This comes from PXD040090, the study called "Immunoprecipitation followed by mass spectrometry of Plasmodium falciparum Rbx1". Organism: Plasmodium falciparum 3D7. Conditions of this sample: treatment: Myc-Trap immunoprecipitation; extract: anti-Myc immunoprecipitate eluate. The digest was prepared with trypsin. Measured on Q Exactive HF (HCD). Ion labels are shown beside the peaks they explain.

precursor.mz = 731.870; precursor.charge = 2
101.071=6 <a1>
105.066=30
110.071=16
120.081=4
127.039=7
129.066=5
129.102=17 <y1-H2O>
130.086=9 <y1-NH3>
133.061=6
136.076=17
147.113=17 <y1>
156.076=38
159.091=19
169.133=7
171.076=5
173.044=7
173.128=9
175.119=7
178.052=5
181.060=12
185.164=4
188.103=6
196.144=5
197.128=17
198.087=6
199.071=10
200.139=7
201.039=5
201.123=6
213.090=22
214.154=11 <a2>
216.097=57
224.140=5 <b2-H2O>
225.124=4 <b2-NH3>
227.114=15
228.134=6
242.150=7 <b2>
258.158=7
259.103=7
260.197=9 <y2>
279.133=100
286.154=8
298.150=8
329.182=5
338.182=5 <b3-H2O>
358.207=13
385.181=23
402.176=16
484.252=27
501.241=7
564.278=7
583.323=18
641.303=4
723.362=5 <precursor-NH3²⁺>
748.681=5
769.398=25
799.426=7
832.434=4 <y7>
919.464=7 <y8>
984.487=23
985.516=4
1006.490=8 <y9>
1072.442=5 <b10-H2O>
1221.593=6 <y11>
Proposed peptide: QLNTSSC[Carbamidomethyl]NANILK
Confidence in the match: 90%
Intensity explained: 16%
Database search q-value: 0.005
Source protein: Coatomer subunit epsilon, putative (PF3D7_0808400, C0H4T1)